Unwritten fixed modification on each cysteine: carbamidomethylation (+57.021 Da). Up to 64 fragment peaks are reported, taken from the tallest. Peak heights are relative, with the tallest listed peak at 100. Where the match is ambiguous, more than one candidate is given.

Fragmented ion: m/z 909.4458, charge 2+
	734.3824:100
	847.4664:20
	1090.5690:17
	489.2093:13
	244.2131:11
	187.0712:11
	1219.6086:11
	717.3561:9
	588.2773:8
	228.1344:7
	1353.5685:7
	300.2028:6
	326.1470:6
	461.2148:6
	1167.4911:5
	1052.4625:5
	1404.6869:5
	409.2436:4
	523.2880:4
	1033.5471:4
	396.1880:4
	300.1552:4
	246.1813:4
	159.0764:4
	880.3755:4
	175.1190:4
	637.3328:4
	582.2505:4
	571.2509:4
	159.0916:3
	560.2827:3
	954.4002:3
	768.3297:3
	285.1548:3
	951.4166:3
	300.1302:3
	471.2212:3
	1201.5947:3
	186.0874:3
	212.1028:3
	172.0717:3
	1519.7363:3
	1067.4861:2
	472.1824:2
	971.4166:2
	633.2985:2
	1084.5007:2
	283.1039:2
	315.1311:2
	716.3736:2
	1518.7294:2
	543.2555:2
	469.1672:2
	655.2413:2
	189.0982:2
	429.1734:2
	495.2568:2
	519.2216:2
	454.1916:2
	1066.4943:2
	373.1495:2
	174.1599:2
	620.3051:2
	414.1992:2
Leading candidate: GELNGQEGWIPNNYVK (99%)
PTMs: none | Error: +1.4 ppm | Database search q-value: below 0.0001 | Taxon: Entamoeba histolytica | Residues whose order the peaks leave open: G1-E2, V15-K16
Assignments:
159.08  a2
159.09  Imm-W
172.07  internal-NG
186.09  internal-GQ
187.07  b2
212.10  internal-PN
228.13  internal-LN
246.18  y2
285.15  internal-LNG
300.13  internal-NGQ
300.16  b3
315.13  internal-GQE
326.15  internal-PNN
373.15  internal-EGW
396.19  b4-18
409.24  y3
414.20  b4
429.17  internal-NGQE
454.19  b5-17
471.22  b5
489.21  internal-PNNY
523.29  y4
582.25  b6-17
588.28  internal-PNNYV
620.31  y5-17
637.33  y5
717.36  y6-17
734.38  y6
847.47  y7
954.40  b9-17
971.42  b9
1033.55  y8
1066.49  b10-18
1067.49  b10-17
1084.50  b10
1090.57  y9
1201.59  y10-18
1219.61  y10
1404.69  y12
1518.73  y13
1519.74  y13 M+1

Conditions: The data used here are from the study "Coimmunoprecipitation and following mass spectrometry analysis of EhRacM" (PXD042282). Sample: Entamoeba histolytica HM-1:IMSS. DSP crosslinking, anti-HA agarose immunoprecipitation, HA-peptide elution; SP3 cleanup, reduction/alkylation, on-bead trypsin digestion; nanoLC C18 reverse-phase, Orbitrap Fusion Lumos DDA with HCD; Mascot/Scaffold search. Digestion of the proteins employed trypsin. Mass spectrometer: Orbitrap Fusion Lumos.